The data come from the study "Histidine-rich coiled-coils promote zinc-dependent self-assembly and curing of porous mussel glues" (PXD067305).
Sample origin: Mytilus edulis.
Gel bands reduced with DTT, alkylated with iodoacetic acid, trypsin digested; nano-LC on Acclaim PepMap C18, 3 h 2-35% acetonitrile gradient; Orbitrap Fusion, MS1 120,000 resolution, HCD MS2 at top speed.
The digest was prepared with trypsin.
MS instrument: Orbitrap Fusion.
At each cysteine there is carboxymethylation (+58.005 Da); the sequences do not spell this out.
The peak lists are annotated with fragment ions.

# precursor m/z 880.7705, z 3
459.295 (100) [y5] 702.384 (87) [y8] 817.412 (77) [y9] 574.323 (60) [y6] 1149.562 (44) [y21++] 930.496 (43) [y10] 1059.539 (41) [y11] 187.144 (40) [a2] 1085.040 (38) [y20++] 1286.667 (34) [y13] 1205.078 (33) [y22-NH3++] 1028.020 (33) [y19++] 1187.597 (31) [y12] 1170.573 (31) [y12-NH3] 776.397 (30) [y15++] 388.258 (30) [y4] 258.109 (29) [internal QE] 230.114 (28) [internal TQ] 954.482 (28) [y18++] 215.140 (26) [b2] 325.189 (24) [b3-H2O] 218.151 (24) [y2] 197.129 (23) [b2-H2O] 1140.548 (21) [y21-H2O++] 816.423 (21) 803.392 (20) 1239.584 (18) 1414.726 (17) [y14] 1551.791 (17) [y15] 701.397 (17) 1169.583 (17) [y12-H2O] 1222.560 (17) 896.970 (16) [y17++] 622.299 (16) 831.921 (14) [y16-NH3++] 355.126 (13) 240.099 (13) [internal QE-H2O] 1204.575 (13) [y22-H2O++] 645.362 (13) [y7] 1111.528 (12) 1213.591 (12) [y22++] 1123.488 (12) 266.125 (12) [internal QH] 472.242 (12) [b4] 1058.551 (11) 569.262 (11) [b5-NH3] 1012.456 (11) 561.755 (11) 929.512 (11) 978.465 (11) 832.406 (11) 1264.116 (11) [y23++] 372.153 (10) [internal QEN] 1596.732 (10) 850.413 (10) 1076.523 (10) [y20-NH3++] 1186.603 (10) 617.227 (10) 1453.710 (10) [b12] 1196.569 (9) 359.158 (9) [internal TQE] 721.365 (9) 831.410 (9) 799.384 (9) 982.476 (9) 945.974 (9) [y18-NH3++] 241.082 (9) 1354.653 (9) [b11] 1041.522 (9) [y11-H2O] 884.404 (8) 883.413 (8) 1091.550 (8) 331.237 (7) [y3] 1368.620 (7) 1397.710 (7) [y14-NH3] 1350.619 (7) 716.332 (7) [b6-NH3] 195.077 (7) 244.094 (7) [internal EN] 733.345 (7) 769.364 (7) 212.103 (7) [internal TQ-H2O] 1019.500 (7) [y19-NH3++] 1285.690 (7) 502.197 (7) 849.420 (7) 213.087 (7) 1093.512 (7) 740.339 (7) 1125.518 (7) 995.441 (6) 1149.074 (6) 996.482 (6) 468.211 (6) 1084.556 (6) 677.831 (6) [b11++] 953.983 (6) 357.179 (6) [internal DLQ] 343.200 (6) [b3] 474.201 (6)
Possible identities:
1. LTQENFDLQHQVQELDGAN[+0.9840]AGLAK (very strong)
Mods: deamidation on N19 | Molecular formula: C113H178N32O41 | Error: +2.6 ppm | Intensity explained: 73% | Cleavages seen: 21 of 23 | Protein: Paramyosin (MEDL_24660, A0A8S3RM96) | Protein's organism: Mytilus edulis